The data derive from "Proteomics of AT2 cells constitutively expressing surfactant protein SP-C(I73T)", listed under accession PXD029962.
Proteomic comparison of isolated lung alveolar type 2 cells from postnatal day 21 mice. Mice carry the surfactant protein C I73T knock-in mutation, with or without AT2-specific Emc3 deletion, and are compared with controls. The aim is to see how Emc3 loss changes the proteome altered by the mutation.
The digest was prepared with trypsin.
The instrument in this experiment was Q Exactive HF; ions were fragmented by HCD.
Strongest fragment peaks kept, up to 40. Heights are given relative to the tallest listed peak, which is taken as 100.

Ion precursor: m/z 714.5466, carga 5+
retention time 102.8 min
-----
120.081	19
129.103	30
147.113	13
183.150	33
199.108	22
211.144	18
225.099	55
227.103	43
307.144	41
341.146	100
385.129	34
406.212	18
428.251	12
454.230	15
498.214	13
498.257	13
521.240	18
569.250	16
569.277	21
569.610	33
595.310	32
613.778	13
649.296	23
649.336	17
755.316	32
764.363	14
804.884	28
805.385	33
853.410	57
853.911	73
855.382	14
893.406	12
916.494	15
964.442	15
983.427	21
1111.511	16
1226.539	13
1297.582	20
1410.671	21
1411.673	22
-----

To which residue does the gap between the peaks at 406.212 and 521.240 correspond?
The separation is 115.028, consistent with aspartate (D) at residue mass 115.027.

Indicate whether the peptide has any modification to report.
Yes. Mods: carbamidomethylation on C3, carbamidomethylation on E6 and carbamidomethylation on C30.

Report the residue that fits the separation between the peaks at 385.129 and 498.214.
A difference of 113.085 is observed; it matches leucine or isoleucine (L/I), residue mass 113.084.

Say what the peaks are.
147.113: y(1) +K
307.144: y(2) +C[Carbamidomethyl]
406.212: y(3) +V
521.240: y(4) +D
649.336: y(5) +K
764.363: y(6) +D
893.406: y(7) +E
964.442: y(8) +A
804.884: y(14)²⁺
853.410: y(15)²⁺ +P
569.277: y(15)³⁺
225.099: b(2) +SH
385.129: b(3) +C[Carbamidomethyl]
498.214: b(4) +I
569.250: b(5) +A
755.316: b(6) +E[Carbamidomethyl]
983.427: b(8) +VE
1226.539: b(10) +KD
613.778: b(10)²⁺
1297.582: b(11) +A
649.296: b(11)²⁺
1410.671: b(12) +I
129.103: y(1)-H2O
183.150: internal IP-CO
199.108: internal PE-CO
211.144: internal IP
227.103: internal PE
341.146: internal PEN
428.251: internal KDAI
454.230: internal IPEN
498.257: internal PLTAD
595.310: internal PPLTAD
120.081: Imm-F
569.610: y(15)³⁺ M+1
805.385: y(14)²⁺ M+1
853.911: y(15)²⁺ M+1
1411.673: b(12) M+1

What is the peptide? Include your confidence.
SHC[Carbamidomethyl]IAE[Carbamidomethyl]VEKDAIPENLPPLTADFAEDKDVC[Carbamidomethyl]K
Confidence: strong

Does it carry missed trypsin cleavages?
missed=2; after K9 and K27.